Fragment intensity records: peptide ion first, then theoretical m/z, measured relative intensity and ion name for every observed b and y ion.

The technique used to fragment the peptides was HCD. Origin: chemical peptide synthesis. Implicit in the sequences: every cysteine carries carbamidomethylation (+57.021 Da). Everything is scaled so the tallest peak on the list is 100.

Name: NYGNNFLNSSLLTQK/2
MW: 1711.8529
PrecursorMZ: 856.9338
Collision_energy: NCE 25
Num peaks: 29
147.113 14 y1+
275.171 20 y2+
278.114 48 b2+
335.135 16 b3+
376.219 75 y3+
449.178 14 b4+
489.303 37 y4+
563.221 17 b5+
602.387 14 y5+
632.848 2 y11++
689.419 25 y6+
689.870 3 y12++
710.289 15 b6+
718.381 15 y13++
776.451 42 y7+
799.912 31 y14++
823.373 9 b7+
890.494 96 y8+
937.416 4 b8+
1003.578 100 y9+
1024.448 3 b9+
1111.480 1 b10+
1150.647 44 y10+
1224.564 4 b11+
1264.690 31 y11+
1337.648 5 b12+
1378.733 18 y12+
1435.754 61 y13+
1438.696 2 b13+

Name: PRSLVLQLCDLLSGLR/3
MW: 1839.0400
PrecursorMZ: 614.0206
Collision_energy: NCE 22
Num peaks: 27
175.119 16 y1+
333.719 8 b6++
345.224 44 y3+
397.748 100 b7++
432.257 96 y4+
454.290 57 b8++
467.245 40 y8++
523.787 47 y9++
534.305 44 b9++
545.341 97 y5+
553.346 36 b5+
587.816 16 y10++
591.819 83 b10++
644.358 18 y11++
648.361 64 b11++
658.425 24 y6+
666.430 32 b6+
704.903 59 b12++
748.419 30 b13++
773.452 84 y7+
776.929 6 b14++
794.488 59 b7+
907.572 27 b8+
933.482 88 y8+
1046.566 42 y9+
1174.625 8 y10+
1182.630 6 b10+

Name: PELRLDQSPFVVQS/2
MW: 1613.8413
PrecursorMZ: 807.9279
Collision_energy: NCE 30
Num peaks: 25
106.050 3 y1+
227.103 8 b2+
234.108 48 y2+
333.177 21 y3+
340.187 3 b3+
426.732 3 b7++
432.245 3 y4+
470.248 17 b8++
496.288 7 b4+
518.775 43 b9++
579.314 8 y5+
592.309 100 b10++
609.372 3 b5+
641.843 45 b11++
676.366 6 y6+
691.377 10 b12++
724.399 20 b6+
755.407 1 b13++
763.398 1 y7+
852.457 14 b7+
939.489 34 b8+
1036.542 1 b9+
1183.611 33 b10+
1282.679 38 b11+
1381.747 26 b12+

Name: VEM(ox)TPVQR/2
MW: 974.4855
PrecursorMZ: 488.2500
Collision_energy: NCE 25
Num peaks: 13
175.119 19 y1+
229.118 70 b2+
250.153 2 y4++
303.178 10 y2+
374.195 34 y6++
376.154 30 b3+
402.246 3 y3+
438.716 37 y7++
477.201 19 b4+
499.299 100 y4+
600.346 72 y5+
747.382 97 y6+
876.424 17 y7+

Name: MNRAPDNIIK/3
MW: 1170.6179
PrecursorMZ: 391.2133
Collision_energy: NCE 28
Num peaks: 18
147.113 34 y1+
201.600 5 b3++
237.118 5 b4++
260.197 24 y2+
343.158 3 b6++
350.205 6 y6++
373.281 2 y3+
400.179 2 b7++
402.192 12 b3+
463.775 14 y8++
473.229 12 b4+
487.324 11 y4+
520.796 100 y9++
602.351 12 y5+
685.309 6 b6+
699.404 11 y6+
799.352 15 b7+
912.436 3 b8+

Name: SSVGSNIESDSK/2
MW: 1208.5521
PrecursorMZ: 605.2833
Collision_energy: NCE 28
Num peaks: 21
147.113 4 y1+
175.071 20 b2+
234.145 12 y2+
274.140 6 b3+
331.161 8 b4+
349.172 3 y3+
418.193 2 b5+
436.204 14 y4+
440.206 1 y8++
468.717 1 y9++
518.251 35 y10++
532.236 2 b6+
561.767 4 y11++
565.246 21 y5+
645.320 3 b7+
678.330 12 y6+
774.363 1 b8+
792.373 14 y7+
879.405 22 y8+
936.427 100 y9+
1035.495 19 y10+

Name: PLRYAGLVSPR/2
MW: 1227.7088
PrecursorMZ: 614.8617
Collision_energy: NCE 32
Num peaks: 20
175.119 45 y1+
211.144 23 b2+
272.172 33 y2+
359.204 18 y3+
367.245 46 b3+
386.229 8 b7++
458.272 11 y4+
479.279 7 b9++
509.793 38 y9++
530.309 4 b4+
566.335 17 y10++
601.346 5 b5+
628.378 39 y6+
658.367 5 b6+
699.415 48 y7+
771.451 36 b7+
862.478 100 y8+
870.520 52 b8+
957.552 61 b9+
1054.604 4 b10+

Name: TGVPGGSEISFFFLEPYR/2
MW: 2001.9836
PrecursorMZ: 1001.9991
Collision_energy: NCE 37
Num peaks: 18
159.076 18 b2+
175.119 29 y1+
258.145 4 b3+
338.182 4 y2+
435.235 96 y3+
564.278 18 y4+
677.362 18 y5+
824.430 34 y6+
873.430 5 y15++
971.499 41 y7+
1118.567 28 y8+
1205.599 100 y9+
1318.683 32 y10+
1447.726 11 y11+
1534.758 9 y12+
1591.779 9 y13+
1648.801 23 y14+
1745.853 16 y15+

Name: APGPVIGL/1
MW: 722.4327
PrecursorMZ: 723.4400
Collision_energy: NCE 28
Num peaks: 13
132.102 1 y1+
169.097 6 b2+
189.123 1 y2+
226.119 3 b3+
302.207 11 y3+
323.171 3 b4+
401.276 1 y4+
422.240 55 b5+
498.329 23 y5+
535.324 100 b6+
555.350 17 y6+
592.345 17 b7+
652.403 36 y7+

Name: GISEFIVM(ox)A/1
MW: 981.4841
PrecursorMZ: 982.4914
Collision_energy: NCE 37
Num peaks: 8
171.113 40 b2+
237.090 100 y2+
258.145 47 b3+
336.159 52 y3+
387.187 44 b4+
449.243 17 y4+
534.256 42 b5+
647.340 5 b6+

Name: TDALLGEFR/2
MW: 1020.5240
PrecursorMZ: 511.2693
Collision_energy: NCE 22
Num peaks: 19
175.119 2 y1+
217.082 40 b2+
288.119 61 b3+
311.171 1 y5++
322.187 8 y2+
367.713 1 y6++
401.203 42 b4+
403.232 4 y7++
451.230 5 y3+
460.745 1 y8++
508.251 100 y4+
514.287 22 b5+
571.309 1 b6+
621.336 73 y5+
700.351 1 b7+
734.420 20 y6+
805.457 26 y7+
847.420 1 b8+
920.484 3 y8+